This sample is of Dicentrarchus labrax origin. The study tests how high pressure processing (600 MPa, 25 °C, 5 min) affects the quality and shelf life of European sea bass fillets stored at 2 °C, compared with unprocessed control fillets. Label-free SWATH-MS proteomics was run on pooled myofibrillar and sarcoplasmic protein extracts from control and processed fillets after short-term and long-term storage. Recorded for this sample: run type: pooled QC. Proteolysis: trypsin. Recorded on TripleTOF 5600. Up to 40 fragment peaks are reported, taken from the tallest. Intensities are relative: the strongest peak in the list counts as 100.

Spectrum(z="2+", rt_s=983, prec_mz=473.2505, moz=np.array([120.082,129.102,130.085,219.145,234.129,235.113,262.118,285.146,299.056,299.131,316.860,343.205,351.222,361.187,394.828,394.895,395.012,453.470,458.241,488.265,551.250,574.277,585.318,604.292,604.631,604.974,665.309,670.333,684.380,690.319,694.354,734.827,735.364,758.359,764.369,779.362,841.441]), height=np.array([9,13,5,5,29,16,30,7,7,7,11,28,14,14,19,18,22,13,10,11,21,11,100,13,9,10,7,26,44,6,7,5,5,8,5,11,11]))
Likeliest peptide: NFVPHFGK
Certainty: 85%
Calculated mass: 944.4868 Da; Matched intensity: 40%; Backbone bonds with an ion: 3 of 7; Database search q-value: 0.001; From protein: AMP deaminase (ampd1, A0A8C4IA17); Species: Dicentrarchus labrax
Annotated peaks:
120.082: imm(F)
129.102: y1-H2O
130.085: y1-NH3
262.118: b2
361.187: b3
458.241: b4
488.265: y4
585.318: y5
684.380: y6